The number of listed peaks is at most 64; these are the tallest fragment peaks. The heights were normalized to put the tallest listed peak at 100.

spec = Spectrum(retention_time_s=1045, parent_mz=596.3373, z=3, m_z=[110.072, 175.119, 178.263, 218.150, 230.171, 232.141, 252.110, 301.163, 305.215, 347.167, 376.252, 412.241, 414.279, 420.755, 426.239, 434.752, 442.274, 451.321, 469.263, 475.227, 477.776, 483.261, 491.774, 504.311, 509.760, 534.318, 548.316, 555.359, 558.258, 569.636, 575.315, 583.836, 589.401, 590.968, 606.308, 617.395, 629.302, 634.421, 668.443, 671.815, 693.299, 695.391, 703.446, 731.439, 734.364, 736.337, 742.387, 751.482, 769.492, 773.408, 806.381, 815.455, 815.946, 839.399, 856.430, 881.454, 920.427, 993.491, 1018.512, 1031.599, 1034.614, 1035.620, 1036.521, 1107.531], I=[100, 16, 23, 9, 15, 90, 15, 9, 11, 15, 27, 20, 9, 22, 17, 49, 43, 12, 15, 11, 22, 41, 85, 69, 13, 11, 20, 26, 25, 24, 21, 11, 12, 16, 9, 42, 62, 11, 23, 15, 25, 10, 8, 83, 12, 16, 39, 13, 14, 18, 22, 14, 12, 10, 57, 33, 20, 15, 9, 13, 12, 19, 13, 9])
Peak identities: 695.391 (y3), 881.454 (y5), 1018.512 (y6), 509.760 (y6++), 442.274 (b1), 555.359 (b2), 668.443 (b3), 769.492 (b4), 751.482 (b4-H2O), 414.279 (a1), 110.072 (Imm-H), 305.215 (tag ion)
Proposed peptide: (tmtpro)-HIITHGEEK(tmtpro)D 85%; alternatively something unlisted 15%
Calculated mass: 1785.9870 Da; Error: +1.7 ppm; Bond coverage: 6 of 9; Taxon: Mus musculus; Measured neutral mass: 1785.990 Da; Specificity: one end was not made by the enzyme

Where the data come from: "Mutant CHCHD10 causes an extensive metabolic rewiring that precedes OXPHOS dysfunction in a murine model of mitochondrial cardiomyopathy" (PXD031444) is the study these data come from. The sample comes from Mus musculus. Sample conditions: material: heart. Peptides were generated by digestion with trypsin. Data were collected with HCD fragmentation on Orbitrap Fusion Lumos.